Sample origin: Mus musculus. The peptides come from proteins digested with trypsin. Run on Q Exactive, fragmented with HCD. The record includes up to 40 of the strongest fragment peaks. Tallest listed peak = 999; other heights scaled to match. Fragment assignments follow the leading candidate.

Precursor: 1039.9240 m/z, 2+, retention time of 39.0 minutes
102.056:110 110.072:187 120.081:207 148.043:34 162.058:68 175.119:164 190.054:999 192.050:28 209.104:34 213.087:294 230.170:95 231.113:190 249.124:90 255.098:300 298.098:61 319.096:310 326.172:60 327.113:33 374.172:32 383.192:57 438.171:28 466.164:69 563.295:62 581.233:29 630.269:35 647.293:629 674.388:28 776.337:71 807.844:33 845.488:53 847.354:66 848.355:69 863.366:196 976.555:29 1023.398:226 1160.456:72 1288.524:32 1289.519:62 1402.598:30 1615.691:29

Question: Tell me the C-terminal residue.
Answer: Arginine, i.e. R.

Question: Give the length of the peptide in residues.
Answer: Residues: 17.

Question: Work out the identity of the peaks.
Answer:
175.119,y(1)+ +R
647.293,y(5)+
776.337,y(6)+ +E
863.366,y(7)+ +S
1023.398,y(8)+ +C(cam)
1160.456,y(9)+ +H
1288.524,y(11)+ +GA
190.054,b(1)+ +(ac)-M(ox)
319.096,b(2)+ +E
466.164,b(3)+ +F
848.355,b(7)+
630.269,y(5)-NH3+
255.098,b(2)-CH4SO+
162.058,a(1)+
438.171,a(3)+
209.104,int(AH)
213.087,int(PD)
298.098,int(HC(cam))
326.172,int(PDL)
374.172,int(EFP)
383.192,int(PDLG)
102.056,E immonium
110.072,H immonium
120.081,F immonium

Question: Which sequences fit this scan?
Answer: (ac)-M(ox)EFPDLGAHC(cam)SEPSC(cam)QR - 99%

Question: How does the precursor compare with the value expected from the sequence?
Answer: Since the calculated m/z is 1039.9219, the error works out to +2.0 ppm.